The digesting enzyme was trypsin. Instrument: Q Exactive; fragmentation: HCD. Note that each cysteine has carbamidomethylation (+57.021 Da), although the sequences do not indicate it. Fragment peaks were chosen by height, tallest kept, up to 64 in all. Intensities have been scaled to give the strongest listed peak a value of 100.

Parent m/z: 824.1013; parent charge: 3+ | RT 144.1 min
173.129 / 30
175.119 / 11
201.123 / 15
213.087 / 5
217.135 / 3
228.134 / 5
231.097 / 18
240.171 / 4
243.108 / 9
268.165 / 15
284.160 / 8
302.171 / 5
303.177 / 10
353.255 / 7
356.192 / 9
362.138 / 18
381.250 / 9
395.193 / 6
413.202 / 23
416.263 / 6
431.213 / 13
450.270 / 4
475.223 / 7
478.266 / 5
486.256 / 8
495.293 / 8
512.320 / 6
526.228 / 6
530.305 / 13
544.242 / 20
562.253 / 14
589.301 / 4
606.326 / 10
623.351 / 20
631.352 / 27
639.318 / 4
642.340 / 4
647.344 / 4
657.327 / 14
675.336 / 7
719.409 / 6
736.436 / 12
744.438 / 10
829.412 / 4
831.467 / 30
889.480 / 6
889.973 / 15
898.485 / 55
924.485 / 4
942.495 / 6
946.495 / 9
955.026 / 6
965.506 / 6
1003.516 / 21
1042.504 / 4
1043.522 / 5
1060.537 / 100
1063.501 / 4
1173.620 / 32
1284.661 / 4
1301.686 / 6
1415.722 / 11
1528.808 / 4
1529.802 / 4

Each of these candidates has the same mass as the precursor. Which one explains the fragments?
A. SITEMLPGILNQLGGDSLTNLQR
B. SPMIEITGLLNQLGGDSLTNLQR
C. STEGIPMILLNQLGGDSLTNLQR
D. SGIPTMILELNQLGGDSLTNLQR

The answer is SITEMLPGILNQLGGDSLTNLQR, option A. Ion types: b and y; matched: 23 for A, 16 for B, 16 for C and 16 for D.

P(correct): 99%
Peak labels: y1 (175.119), y2 (303.177), y3 (416.263), y4 (530.305), y5 (631.352), y6 (744.438), y7 (831.467), y8 (946.495), y9 (1003.516), y10 (1060.537), y11 (1173.620), y12 (1301.686), y13 (1415.722), y14 (1528.808), y17^2+ (898.485), y18^2+ (955.026), b2 (201.123), b3 (302.171), b4 (431.213), b5 (562.253), b6 (675.336), b8 (829.412), b9 (942.495), y12-17 (1284.661), y12-18^2+ (642.340), y17-18^2+ (889.480), y17-17^2+ (889.973), b3-18 (284.160), b4-18 (413.202), b5-18 (544.242), b6-18 (657.327), b9-18 (924.485), a2 (173.129), a6 (647.344), internal TE-18 (213.087), internal LN (228.134), internal TE (231.097), internal NQ (243.108), internal LPG (268.165), internal LNQ (356.192), internal TEM (362.138), internal LPGI (381.250), internal ITEM (475.223), internal PGILN (495.293), internal PGILNQ (623.351), y14 isotope (1529.802)